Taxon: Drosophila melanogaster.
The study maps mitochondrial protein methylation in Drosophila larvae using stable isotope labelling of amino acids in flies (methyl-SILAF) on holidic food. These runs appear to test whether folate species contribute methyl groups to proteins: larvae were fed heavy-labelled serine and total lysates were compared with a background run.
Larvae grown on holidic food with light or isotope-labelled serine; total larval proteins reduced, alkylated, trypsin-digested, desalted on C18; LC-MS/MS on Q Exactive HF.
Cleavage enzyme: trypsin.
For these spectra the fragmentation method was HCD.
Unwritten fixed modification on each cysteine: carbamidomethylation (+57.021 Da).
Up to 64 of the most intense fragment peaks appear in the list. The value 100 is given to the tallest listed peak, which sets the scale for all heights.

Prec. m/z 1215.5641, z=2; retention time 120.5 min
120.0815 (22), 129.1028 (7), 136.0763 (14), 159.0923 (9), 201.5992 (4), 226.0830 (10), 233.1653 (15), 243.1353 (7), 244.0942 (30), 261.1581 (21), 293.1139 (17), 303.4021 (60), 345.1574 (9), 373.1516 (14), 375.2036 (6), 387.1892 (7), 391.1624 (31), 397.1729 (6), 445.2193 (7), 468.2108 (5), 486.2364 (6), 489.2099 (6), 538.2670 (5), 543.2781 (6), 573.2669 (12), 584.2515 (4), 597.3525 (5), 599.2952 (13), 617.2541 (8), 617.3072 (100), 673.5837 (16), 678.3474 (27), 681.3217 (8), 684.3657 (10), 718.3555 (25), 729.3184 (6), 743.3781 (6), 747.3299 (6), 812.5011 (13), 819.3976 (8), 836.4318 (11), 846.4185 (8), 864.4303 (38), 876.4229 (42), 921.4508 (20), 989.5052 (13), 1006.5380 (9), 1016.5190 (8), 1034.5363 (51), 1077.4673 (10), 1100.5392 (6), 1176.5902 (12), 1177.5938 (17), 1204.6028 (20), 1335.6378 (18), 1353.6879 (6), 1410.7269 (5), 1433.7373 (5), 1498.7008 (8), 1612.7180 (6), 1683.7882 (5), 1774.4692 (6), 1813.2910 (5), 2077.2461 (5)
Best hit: ENFINEANYMSQIGTTPGW[+15.9949]GGK, probability 80%; or ENFINEANYMSQIGTTP[+15.9949]GWGGK, probability 15%
Same sequence; the site is what is uncertain.
Protein: Glutamate dehydrogenase, mitochondrial (Gdh, P54385)
Protein positions: 272-293
What each peak is (top candidate): 120.08 (F immonium) | 129.10 (y1-H2O+) | 136.08 (Y immonium) | 159.09 (W immonium) | 226.08 (b2-H2O+) | 244.09 (b2+) | 261.16 (y3+) | 373.15 (b3-H2O+) | 375.20 (internal-NFI) | 391.16 (b3+) | 445.22 (y4-H2O+) | 486.24 (b4-H2O+) | 617.31 (y6+) | 718.36 (y7+) | 729.32 (b6-H2O+) | 747.33 (b6+) | 819.40 (y8+) | 876.42 (y9+) | 989.51 (y10+) | 1077.47 (b9-H2O+) | 1100.54 (y11-NH3+) | 1204.60 (y12+) | 1335.64 (y13+) | 1498.70 (y14+) | 1683.79 (y16+)